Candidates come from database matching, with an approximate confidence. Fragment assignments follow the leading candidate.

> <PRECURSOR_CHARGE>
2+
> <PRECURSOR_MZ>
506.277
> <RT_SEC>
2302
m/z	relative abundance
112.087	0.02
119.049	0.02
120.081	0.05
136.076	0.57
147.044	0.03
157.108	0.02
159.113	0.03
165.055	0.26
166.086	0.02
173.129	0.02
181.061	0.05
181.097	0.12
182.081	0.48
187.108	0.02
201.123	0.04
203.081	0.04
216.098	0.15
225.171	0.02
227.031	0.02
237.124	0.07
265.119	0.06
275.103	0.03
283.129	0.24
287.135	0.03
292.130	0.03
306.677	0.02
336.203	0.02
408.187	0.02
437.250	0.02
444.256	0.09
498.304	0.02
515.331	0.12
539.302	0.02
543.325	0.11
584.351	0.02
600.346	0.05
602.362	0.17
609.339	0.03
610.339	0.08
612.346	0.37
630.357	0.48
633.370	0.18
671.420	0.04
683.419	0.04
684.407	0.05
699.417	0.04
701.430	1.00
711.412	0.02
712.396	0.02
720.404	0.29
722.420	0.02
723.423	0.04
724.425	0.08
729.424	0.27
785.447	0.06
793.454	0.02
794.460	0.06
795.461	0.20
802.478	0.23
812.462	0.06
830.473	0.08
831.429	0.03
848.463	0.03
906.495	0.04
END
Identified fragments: y1 +Y (182.081), y2 +T (283.129), b4 (444.256), b5 +V (543.325), b6 +S (630.357), b7 +V (729.424), b8 +T (830.473), y2-18 (265.119), b6-18 (612.346), b6-18^2 (306.677), b7-18 (711.412), b7-17 (712.396), b8-18 (812.462), a5 (515.331), a6 (602.362), a7 (701.430), a8 (802.478), internal SV-28 (159.113), internal LS-28 (173.129), internal SV (187.108), internal LS (201.123), imm. R-17 (112.087), imm. Y (136.076)
Leading candidate: RLSSVSVTY (prob. 0.99)
PTMs: none | Monoisotopic mass: 1010.5397 Da | Explained intensity: 64% | Cleavages seen: 5 of 8 | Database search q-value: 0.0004 | Source protein: Protein C-ets-2 (ETS2, P15036) | Residues: 243-251 | Taxon: Homo sapiens | Order not shown by the fragments: R1-S4
Probably co-isolated: SQALAIRSY, charge 2, m/z 504.78; its peaks: b2 (216.098), b3 (287.135), y5 (609.339), y6 (722.420), y7 (793.454)

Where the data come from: The biological source of the sample is Homo sapiens. Sample conditions: material: lung tumor tissue; clinical group: non-small cell lung carcinoma; extract: MHC class I immunoprecipitation (W6/32), eluted peptides. Enzyme: none (no digestion step). Run on orbitrap.